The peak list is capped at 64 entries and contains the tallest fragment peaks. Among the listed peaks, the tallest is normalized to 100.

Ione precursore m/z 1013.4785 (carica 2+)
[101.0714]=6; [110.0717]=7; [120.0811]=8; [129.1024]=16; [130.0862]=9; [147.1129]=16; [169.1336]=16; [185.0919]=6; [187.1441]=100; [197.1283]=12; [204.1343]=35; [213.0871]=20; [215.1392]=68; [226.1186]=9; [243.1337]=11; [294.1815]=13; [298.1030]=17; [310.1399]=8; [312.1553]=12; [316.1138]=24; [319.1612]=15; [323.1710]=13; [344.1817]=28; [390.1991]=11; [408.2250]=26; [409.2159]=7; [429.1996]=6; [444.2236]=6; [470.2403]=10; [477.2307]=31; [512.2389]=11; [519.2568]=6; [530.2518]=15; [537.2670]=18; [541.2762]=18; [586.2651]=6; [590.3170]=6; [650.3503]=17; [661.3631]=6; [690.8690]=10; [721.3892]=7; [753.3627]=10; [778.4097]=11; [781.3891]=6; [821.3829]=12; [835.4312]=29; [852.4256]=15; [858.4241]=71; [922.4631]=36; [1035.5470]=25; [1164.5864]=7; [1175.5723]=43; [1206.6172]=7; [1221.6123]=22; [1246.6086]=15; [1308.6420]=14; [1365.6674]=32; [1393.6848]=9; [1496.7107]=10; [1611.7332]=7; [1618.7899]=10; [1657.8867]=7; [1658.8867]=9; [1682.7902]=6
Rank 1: TLEADMGSGELSGGALENFK
Match confidence: confident
Monoisotopic mass: 2024.9361 Da
Error: +3.1 ppm
Matched intensity: 55%
Protein: AAA+ ATPase domain-containing protein (CHLRE_11g476050v5, A0A2K3D8D3)
Location: 101-120
Taxon: Chlamydomonas reinhardtii
Peak annotations: 120.08 imm F | 129.10 y1-H2O | 130.09 y1-NH3 | 147.11 y1 | 187.14 a2 | 197.13 b2-H2O | 215.14 b2 | 243.13 LE internal | 294.18 y2 | 298.10 EAD-H2O internal | 316.11 EAD internal | 344.18 b3 | 408.23 y3 | 429.20 LEAD internal | 512.24 b5-H2O | 519.26 y4-H2O | 537.27 y4 | 650.35 y5 | 721.39 y6 | 778.41 y7 | 835.43 y8 | 922.46 y9 | 1035.55 y10 | 1164.59 y11 | 1221.61 y12 | 1308.64 y13 | 1365.67 y14 | 1496.71 y15 | 1611.73 y16

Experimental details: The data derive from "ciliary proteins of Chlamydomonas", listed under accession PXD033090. Sample organism: Chlamydomonas reinhardtii. Sample details: strain: 21gr (CC-1690, mt+); genotype: wild type; material: cilia. The protease here was trypsin. Instrument used: Q Exactive HF. Fragmentation used: HCD.